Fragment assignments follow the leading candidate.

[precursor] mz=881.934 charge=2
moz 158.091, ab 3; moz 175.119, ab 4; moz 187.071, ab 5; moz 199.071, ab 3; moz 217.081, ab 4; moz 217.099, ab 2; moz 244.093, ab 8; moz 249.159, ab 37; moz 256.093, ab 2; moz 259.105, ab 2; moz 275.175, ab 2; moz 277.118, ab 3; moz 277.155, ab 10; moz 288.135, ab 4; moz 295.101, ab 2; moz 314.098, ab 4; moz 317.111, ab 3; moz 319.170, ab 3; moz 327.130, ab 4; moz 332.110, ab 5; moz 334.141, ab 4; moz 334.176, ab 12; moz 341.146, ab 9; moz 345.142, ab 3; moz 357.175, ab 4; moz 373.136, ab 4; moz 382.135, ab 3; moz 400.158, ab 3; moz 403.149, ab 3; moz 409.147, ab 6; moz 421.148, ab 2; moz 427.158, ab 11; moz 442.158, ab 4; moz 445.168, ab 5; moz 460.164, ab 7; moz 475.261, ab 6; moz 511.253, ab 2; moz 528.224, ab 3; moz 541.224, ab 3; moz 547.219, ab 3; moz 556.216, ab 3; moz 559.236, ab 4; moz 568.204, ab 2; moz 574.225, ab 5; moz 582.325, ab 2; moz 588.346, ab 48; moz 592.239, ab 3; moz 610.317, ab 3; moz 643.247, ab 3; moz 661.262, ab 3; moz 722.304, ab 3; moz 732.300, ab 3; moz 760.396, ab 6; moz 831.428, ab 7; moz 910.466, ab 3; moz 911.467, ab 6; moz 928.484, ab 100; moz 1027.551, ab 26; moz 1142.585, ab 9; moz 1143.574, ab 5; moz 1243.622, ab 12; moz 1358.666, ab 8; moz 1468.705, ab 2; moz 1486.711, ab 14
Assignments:
928.484: y10
588.346: y6
249.159: a2
1027.551: y11
1486.711: y16
334.176: b3
1243.622: y13
277.155: b2
341.146: int PAGD
1142.585: y12
1358.666: y14
244.093: int GAD
831.428: y9
911.467: y10-NH3
760.396: y8
475.261: y5
187.071: int AD
332.110: int DTD
314.098: int DTD-H2O
175.119: y1
217.081: int DT
357.175: int IGAD
319.170: y3
910.466: y10-H2O
345.142: int GADT
158.091: y1-NH3
199.071: int DT-H2O
511.253: int PAGDIG
1468.705: y16-H2O
Possible peptides:
  YIGADTDVPAGDIGVSGR: 0.99
Mods: none
Backbone bonds with an ion: 13 of 17
Source protein: Glutamate dehydrogenase (MMYC01_205744, A0A175W1X3)
Residues: 143-160
Residues the ladder does not order: Y1-I2, G11-D12, G14-V15, S16-G17

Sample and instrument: The origin of the sample is Madurella mycetomatis. Experimental condition: strain: MM55; material: mycelia; treatment: iron limitation; time: 7 days; medium: iron-deplete yeast nitrogen base with glucose and glutamine, pH 6.5; extract: SDS lysate, FASP tryptic digest. Digestion of the proteins employed trypsin. Instrument: Q Exactive, HCD.